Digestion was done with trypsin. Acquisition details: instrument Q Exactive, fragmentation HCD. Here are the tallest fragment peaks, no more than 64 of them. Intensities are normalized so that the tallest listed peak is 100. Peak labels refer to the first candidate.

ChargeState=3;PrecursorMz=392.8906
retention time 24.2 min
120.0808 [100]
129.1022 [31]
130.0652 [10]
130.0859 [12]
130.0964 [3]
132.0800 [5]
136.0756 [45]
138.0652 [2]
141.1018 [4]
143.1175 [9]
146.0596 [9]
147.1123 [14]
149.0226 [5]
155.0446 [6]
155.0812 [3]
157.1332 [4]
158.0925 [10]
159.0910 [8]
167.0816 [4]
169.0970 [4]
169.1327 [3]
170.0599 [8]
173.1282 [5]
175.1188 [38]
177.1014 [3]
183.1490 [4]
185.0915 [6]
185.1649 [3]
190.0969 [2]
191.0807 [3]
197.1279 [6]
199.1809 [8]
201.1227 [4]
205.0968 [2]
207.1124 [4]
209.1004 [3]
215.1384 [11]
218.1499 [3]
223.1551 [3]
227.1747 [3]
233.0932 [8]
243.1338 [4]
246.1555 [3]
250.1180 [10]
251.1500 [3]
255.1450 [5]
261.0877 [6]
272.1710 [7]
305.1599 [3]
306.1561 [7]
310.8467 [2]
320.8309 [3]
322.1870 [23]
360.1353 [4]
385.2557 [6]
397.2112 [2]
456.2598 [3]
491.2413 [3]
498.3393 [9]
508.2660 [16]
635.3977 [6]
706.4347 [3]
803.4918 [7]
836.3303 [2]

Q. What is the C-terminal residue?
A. R, that is, arginine.

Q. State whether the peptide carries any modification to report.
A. None.

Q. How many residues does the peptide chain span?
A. 10 residues long.

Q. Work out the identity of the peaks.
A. y1 at 175.12; a2 at 215.14; y1-NH3 at 158.09; y4 at 498.34; y2 at 272.17; y7 at 803.49; y3 at 385.26; y5 at 635.40; y2-NH3 at 255.15; b2 at 243.13; y6 at 706.43

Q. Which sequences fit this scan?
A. LEMPAHILPR (almost certain)

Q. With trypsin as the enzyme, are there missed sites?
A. None were missed.

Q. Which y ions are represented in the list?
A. y1, y2, y3, y4, y5, y6 and y7.

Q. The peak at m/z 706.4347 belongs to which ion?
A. The peak at m/z 706.4347 belongs to y6, i.e. the last 6 residues (AHILPR), charge 1+.